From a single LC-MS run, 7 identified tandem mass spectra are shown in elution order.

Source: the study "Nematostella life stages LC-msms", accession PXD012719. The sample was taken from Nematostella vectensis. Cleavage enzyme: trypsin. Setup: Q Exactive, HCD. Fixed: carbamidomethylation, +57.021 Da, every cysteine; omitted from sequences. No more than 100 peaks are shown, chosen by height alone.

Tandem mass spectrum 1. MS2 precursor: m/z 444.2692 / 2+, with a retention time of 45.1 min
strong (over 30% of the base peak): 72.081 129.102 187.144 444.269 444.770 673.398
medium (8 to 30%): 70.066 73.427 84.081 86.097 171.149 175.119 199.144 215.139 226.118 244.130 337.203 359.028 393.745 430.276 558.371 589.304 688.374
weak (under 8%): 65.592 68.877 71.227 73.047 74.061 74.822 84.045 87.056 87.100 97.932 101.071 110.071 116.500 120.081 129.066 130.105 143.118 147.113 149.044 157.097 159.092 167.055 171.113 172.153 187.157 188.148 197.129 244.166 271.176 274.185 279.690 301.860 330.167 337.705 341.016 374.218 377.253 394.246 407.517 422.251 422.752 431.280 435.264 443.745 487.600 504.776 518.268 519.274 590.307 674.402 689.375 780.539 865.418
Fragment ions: [(175.119, "y1 +R"), (274.185, "y2 +V"), (430.276, "y4 +GV"), (558.371, "y5 +K"), (279.690, "y5²⁺"), (673.398, "y6 +D"), (337.203, "y6²⁺"), (393.745, "y7²⁺ +L"), (215.139, "b2 +TL"), (330.167, "b3 +D"), (271.176, "y5-NH3²⁺"), (197.129, "b2-H2O"), (74.061, "a1"), (187.144, "a2"), (435.264, "precursor-H2O²⁺"), (444.269, "precursor²⁺"), (129.102, "internal-GV-CO"), (157.097, "internal-GV"), (171.149, "internal-VV-CO"), (199.144, "internal-VV"), (244.130, "internal-DK"), (72.081, "imm V"), (84.081, "imm K-NH3"), (86.097, "imm L/I"), (87.100, "imm L/I iso1"), (130.105, "internal-GV-CO iso1"), (172.153, "internal-VV-CO iso1"), (188.148, "a2 iso1"), (337.705, "y6²⁺ iso1"), (394.246, "y7²⁺ iso1"), (431.280, "y4 iso1"), (444.770, "precursor²⁺ iso1"), (674.402, "y6 iso1")]
Rank 1: TLDKGVVR (secure)
Chemical formula: C38H70N12O12
Backbone bonds with an ion: 6 of 7
Order not shown by the fragments: G5-V6

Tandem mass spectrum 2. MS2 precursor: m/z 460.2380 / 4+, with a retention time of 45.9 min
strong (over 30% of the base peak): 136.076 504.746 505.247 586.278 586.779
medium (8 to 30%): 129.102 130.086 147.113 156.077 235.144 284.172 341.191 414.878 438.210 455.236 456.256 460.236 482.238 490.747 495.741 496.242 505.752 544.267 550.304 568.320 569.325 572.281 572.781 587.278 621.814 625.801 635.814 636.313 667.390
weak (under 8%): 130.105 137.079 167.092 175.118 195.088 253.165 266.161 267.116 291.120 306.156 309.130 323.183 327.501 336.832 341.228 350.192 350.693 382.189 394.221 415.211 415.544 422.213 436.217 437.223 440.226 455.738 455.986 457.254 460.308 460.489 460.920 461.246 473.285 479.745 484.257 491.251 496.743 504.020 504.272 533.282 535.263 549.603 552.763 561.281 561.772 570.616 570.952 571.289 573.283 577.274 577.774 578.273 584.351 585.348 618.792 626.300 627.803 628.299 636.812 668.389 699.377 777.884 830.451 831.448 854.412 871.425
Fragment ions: [(147.113, "y1 +K"), (284.172, "y2 +H"), (341.191, "y3 +G"), (455.236, "y4 +N"), (568.320, "y5 +L"), (667.390, "y6 +V"), (830.451, "y7 +Y"), (484.257, "y8²⁺ +H"), (341.228, "b3 +LRA"), (456.256, "b4 +D"), (584.351, "b5 +K"), (699.377, "b6 +D"), (350.192, "b6²⁺"), (871.425, "b8 +GD"), (436.217, "b8²⁺"), (504.746, "b9²⁺ +H"), (336.832, "b9³⁺"), (586.278, "b10²⁺ +Y"), (635.814, "b11²⁺ +V"), (777.884, "b14²⁺ +LNG"), (129.102, "y1-H2O"), (130.086, "y1-NH3"), (266.161, "y2-H2O"), (323.183, "y3-H2O"), (437.223, "y4-H2O"), (438.210, "y4-NH3"), (561.281, "y10-H2O²⁺"), (561.772, "y10-NH3²⁺"), (618.792, "y11-H2O²⁺"), (253.165, "b2-NH3"), (495.741, "b9-H2O²⁺"), (577.274, "b10-H2O²⁺"), (455.986, "precursor-NH3⁴⁺"), (460.236, "precursor⁴⁺"), (167.092, "internal-GH-CO"), (195.088, "internal-GH"), (309.130, "internal-NGH"), (422.213, "internal-LNGH"), (136.076, "imm Y"), (130.105, "y1-H2O iso1"), (137.079, "imm Y iso1"), (350.693, "b6²⁺ iso1"), (460.489, "precursor⁴⁺ iso1"), (496.242, "b9-H2O²⁺ iso1"), (496.743, "b9-H2O²⁺ iso2"), (505.247, "b9²⁺ iso1"), (505.752, "b9²⁺ iso2"), (569.325, "y5 iso1"), (577.774, "b10-H2O²⁺ iso1"), (578.273, "b10-H2O²⁺ iso2"), (586.779, "b10²⁺ iso1"), (587.278, "b10²⁺ iso2"), (636.313, "b11²⁺ iso1"), (636.812, "b11²⁺ iso2"), (668.389, "y6 iso1"), (831.448, "y7 iso1")]
Rank 1: LRADKDGDHYVLNGHK (secure)
Chemical formula: C79H124N26O25
Backbone bonds with an ion: 12 of 15
Order not shown by the fragments: L1-A3, G7-D8

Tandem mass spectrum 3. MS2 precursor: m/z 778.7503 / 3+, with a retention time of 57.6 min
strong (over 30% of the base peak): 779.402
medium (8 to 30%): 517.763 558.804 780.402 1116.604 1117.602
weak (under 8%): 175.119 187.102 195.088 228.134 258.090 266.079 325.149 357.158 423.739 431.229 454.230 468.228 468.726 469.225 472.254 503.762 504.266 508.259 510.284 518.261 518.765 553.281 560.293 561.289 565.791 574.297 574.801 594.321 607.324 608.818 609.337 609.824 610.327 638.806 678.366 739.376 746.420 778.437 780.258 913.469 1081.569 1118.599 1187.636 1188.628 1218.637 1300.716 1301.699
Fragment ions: [(510.284, "y4"), (746.420, "y6 +HV"), (1116.604, "y10"), (558.804, "y10²⁺"), (1187.636, "y11 +A"), (594.321, "y11²⁺"), (1300.716, "y12 +L"), (195.088, "b2 +HG"), (678.366, "b6"), (468.228, "b8²⁺ +PC"), (517.763, "b9²⁺ +V"), (574.297, "b10²⁺ +L"), (1218.637, "b11 +A"), (609.824, "b11²⁺"), (565.791, "b10-NH3²⁺"), (258.090, "internal-PC"), (357.158, "internal-PCV"), (468.726, "b8²⁺ iso1"), (518.261, "b9²⁺ iso1"), (518.765, "b9²⁺ iso2"), (574.801, "b10²⁺ iso1"), (610.327, "b11²⁺ iso1"), (1117.602, "y10 iso1"), (1118.599, "y10 iso2")]
Rank 1: HGLKQNPCVLAPTTAHVSLYK (probable)
Chemical formula: C104H168N30O29S
Backbone bonds with an ion: 8 of 20
Order not shown by the fragments: H1-G2, L3-N6, P7-C8, P12-A15, H16-V17, S18-K21

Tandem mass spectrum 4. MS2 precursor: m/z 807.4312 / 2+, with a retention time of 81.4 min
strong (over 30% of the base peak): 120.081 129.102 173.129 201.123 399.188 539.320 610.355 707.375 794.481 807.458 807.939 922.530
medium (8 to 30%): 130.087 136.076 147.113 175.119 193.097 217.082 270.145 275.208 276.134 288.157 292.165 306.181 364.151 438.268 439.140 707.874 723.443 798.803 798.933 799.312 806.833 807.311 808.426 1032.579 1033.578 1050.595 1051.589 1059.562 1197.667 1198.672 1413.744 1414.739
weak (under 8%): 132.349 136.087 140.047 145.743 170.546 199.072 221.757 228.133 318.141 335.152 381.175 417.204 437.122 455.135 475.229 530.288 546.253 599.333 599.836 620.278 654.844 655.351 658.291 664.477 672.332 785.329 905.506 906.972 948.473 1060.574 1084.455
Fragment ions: [(147.113, "y1 +K"), (275.208, "y2 +K"), (438.268, "y3 +Y"), (539.320, "y4 +T"), (610.355, "y5 +A"), (723.443, "y6 +L"), (794.481, "y7 +A"), (922.530, "y8 +Q"), (1050.595, "y9 +Q"), (1197.667, "y10 +F"), (599.333, "y10²⁺"), (1413.744, "y12 +SE"), (707.375, "y12²⁺"), (201.123, "b2 +SL"), (288.157, "b3 +S"), (417.204, "b4 +E"), (129.102, "y1-H2O"), (130.087, "y1-NH3"), (905.506, "y8-NH3"), (1032.579, "y9-H2O"), (1033.578, "y9-NH3"), (654.844, "y11-H2O²⁺"), (655.351, "y11-NH3²⁺"), (270.145, "b3-H2O"), (399.188, "b4-H2O"), (546.253, "b5-H2O"), (173.129, "a2"), (199.072, "internal-SE-H2O"), (217.082, "internal-SE"), (276.134, "internal-FQ"), (292.165, "internal-YK"), (364.151, "internal-SEF"), (475.229, "internal-FQQA"), (120.081, "imm F"), (136.076, "imm Y"), (599.836, "y10²⁺ iso1"), (707.874, "y12²⁺ iso1"), (1051.589, "y9 iso1"), (1198.672, "y10 iso1"), (1414.739, "y12 iso1")]
Rank 1: SLSEFQQALATYKK (secure)
Chemical formula: C73H116N18O23
Backbone bonds with an ion: 12 of 13
Order not shown by the fragments: S1-L2

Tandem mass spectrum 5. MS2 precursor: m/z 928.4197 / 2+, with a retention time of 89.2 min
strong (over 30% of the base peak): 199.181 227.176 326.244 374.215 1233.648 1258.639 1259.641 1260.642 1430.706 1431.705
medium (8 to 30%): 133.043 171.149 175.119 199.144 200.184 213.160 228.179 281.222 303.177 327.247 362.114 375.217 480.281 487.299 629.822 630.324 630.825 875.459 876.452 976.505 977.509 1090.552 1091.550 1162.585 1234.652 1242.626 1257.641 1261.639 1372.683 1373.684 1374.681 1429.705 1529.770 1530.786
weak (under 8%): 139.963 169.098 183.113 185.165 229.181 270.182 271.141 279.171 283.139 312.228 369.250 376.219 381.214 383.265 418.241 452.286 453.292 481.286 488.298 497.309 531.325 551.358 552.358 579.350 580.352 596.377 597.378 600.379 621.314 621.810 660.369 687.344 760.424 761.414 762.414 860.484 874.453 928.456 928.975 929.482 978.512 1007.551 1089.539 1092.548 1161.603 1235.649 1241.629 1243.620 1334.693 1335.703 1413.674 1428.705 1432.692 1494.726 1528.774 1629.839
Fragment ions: [(175.119, "y1 +R"), (418.241, "y4 +AAT"), (531.325, "y5 +L"), (660.369, "y6 +E"), (860.484, "y8 +TV"), (1007.551, "y9 +F"), (1233.648, "y11 +PE"), (1334.693, "y12 +T"), (1494.726, "y13 +C"), (362.114, "b3 +NSC"), (133.043, "imm C(cam)"), (1234.652, "y11 iso1"), (1235.649, "y11 iso2"), (1335.703, "y12 iso1")]
Rank 1: NSCCTPEFTVELAATR (probable)
Chemical formula: C76H122N22O28S2
Backbone bonds with an ion: 9 of 15
Order not shown by the fragments: N1-C3, P6-E7, T9-V10, A13-T15

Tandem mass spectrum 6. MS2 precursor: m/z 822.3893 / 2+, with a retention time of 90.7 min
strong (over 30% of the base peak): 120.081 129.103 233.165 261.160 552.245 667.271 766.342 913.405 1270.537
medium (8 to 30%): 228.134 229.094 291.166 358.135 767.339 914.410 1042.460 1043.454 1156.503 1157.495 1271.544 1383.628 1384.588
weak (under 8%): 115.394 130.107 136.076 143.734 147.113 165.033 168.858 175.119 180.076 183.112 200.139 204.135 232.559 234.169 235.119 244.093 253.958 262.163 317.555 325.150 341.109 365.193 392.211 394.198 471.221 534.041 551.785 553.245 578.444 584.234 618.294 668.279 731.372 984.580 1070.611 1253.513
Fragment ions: [(147.113, "y1 +K"), (204.135, "y2 +G"), (291.166, "y3 +S"), (392.211, "y4 +T"), (552.245, "y5 +C"), (667.271, "y6 +D"), (766.342, "y7 +V"), (913.405, "y8 +F"), (1042.460, "y9 +E"), (1156.503, "y10 +N"), (1270.537, "y11 +N"), (1383.628, "y12 +I"), (261.160, "b2 +LF"), (731.372, "b6"), (129.103, "y1-H2O"), (1253.513, "y11-NH3"), (233.165, "a2"), (200.139, "internal-IN-CO"), (228.134, "internal-IN"), (229.094, "internal-NN"), (244.093, "internal-NE"), (358.135, "internal-NNE"), (471.221, "internal-INNE"), (120.081, "imm F"), (130.107, "y1-H2O iso1"), (234.169, "a2 iso1"), (262.163, "b2 iso1"), (553.245, "y5 iso1"), (668.279, "y6 iso1"), (767.339, "y7 iso1"), (914.410, "y8 iso1"), (1043.454, "y9 iso1"), (1271.544, "y11 iso1")]
Rank 1: LFINNEFVDCTSGK (secure)
Chemical formula: C72H110N18O24S
Backbone bonds with an ion: 12 of 13
Order not shown by the fragments: L1-F2

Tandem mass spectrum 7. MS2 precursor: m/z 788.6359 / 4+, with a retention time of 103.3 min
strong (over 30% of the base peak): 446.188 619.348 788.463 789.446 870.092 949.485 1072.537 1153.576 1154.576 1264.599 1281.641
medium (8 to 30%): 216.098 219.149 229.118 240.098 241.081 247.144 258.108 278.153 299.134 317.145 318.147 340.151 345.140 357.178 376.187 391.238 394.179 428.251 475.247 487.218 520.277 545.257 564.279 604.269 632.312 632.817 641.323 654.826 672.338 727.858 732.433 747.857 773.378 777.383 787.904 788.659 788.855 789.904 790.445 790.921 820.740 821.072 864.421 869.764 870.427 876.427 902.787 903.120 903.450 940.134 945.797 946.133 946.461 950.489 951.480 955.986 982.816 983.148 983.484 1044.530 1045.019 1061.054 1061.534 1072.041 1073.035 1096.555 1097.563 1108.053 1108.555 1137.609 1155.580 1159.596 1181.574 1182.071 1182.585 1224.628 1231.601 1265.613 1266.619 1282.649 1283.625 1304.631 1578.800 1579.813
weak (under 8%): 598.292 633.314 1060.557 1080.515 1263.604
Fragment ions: [(278.153, "y2 +MK"), (391.238, "y3 +I"), (520.277, "y4 +E"), (619.348, "y5 +V"), (732.433, "y6 +I"), (949.485, "y8 +CG"), (475.247, "y8²⁺"), (1096.555, "y9 +F"), (1153.576, "y10 +G"), (1281.641, "y11 +Q"), (641.323, "y11²⁺"), (1578.800, "y14 +PSI"), (1072.041, "y19²⁺"), (820.740, "y22³⁺ +VM(ox)A"), (869.764, "y23³⁺ +F"), (902.787, "y24³⁺ +V"), (945.797, "y25³⁺ +E"), (317.145, "b3 +TSQ"), (446.188, "b4 +E"), (545.257, "b5 +V"), (1264.599, "y11-NH3"), (632.312, "y11-H2O²⁺"), (299.134, "b3-H2O"), (773.378, "b7-H2O"), (1266.619, "b12-CH4SO"), (216.098, "internal-SQ"), (219.149, "internal-VF-CO"), (229.118, "internal-EV"), (240.098, "internal-QE-H2O"), (247.144, "internal-VF"), (258.108, "internal-QE"), (318.147, "internal-VM(ox)A"), (345.140, "internal-SQE"), (357.178, "internal-QEV"), (376.187, "internal-EVF"), (394.179, "internal-FVM(ox)"), (632.817, "y11-H2O²⁺ iso1"), (633.314, "y11-H2O²⁺ iso2"), (821.072, "y22³⁺ iso1"), (870.092, "y23³⁺ iso1"), (870.427, "y23³⁺ iso2"), (903.120, "y24³⁺ iso1"), (903.450, "y24³⁺ iso2"), (946.133, "y25³⁺ iso1"), (946.461, "y25³⁺ iso2"), (950.489, "y8 iso1"), (1072.537, "y19²⁺ iso1"), (1073.035, "y19²⁺ iso2"), (1097.563, "y9 iso1"), (1154.576, "y10 iso1"), (1155.580, "y10 iso2"), (1265.613, "y11-NH3 iso1"), (1282.649, "y11 iso1"), (1579.813, "y14 iso1")]
Rank 1: TSQEVFVM(ox)APHSKDPSIQGFCGIVEIMK (secure)
Chemical formula: C138H219N35O43S3
Backbone bonds with an ion: 15 of 27
Order not shown by the fragments: T1-Q3, V7-A9, P10-D14, P15-I17, C21-G22, M27-K28